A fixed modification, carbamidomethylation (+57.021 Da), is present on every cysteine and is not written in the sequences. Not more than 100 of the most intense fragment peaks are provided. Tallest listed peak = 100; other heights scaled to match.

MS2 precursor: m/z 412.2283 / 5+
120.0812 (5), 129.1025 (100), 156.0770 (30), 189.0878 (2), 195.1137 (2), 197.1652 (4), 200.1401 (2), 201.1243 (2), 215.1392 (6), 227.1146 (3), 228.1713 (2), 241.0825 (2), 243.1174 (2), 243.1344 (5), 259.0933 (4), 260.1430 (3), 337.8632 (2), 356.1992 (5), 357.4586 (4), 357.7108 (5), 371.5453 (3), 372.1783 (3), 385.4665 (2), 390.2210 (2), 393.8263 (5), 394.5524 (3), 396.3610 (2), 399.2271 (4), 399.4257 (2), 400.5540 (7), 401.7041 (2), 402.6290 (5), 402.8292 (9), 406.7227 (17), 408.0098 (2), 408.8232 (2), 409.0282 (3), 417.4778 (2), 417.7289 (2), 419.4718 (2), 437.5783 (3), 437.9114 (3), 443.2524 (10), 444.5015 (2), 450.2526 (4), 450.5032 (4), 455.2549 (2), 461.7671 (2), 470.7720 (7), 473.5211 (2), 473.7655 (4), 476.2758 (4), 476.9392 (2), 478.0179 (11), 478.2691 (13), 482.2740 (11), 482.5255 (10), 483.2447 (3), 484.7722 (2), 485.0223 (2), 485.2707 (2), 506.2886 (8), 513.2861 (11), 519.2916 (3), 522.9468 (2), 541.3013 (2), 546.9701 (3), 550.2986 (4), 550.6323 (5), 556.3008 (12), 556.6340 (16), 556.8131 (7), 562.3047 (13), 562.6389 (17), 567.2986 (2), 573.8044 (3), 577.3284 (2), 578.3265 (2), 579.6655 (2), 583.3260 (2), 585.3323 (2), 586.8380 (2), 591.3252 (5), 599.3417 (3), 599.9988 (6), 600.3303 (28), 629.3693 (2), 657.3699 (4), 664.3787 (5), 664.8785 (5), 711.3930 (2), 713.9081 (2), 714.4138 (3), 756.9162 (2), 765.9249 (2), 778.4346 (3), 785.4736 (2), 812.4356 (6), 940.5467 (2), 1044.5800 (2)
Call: MKIEEVKSTAKTQRISAH (confident)
Modified residues: none | Molecular formula: C87H153N27O28S | Calculated monoisotopic mass: 2056.1099 Da | Backbone bonds with an ion: 14 of 17 | Residues whose order the peaks leave open: M1-K2, R14-S16
Fragment matches:
- 156.08: y1
- 195.11: y5 3+
- 227.11: y2
- 243.12: b2-NH3
- 260.14: b2
- 337.86: y9 3+
- 356.20: y6 2+
- 371.55: y10 3+
- 372.18: int IEE
- 400.55: y11 3+
- 406.72: y7 2+
- 408.82: precursor-NH3 5+
- 443.25: y12 3+
- 461.77: y8-H2O 2+
- 470.77: y8 2+
- 476.28: y13 3+
- 506.29: y9 2+
- 519.29: y14 3+
- 550.30: b10-H2O 2+
- 556.81: y10 2+
- 562.30: y15 3+
- 562.64: y15 3+ iso1
- 583.33: y5
- 591.33: y11-H2O 2+
- 600.00: y16 3+
- 600.33: y11 2+
- 664.38: y12 2+
- 664.88: y12 2+ iso1
- 711.39: y6
- 713.91: y13 2+
- 714.41: y13 2+ iso1
- 778.43: y14 2+
- 812.44: y7
- 940.55: y8

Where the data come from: The analysed material came from Trichoplusia ni. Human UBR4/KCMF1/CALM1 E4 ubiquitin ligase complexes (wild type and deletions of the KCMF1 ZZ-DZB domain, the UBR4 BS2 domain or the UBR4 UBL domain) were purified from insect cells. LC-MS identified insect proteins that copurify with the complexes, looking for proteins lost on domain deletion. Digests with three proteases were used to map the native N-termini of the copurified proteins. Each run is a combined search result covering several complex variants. The sample: strain: High Five cells; material: purified recombinant human UBR4/KCMF1/CALM1 complex with copurified insect proteins; extract: HisTrap affinity and size-exclusion purification. The digestion used Asp-N. Instrument used: Orbitrap Exploris 480. Fragmentation used: HCD.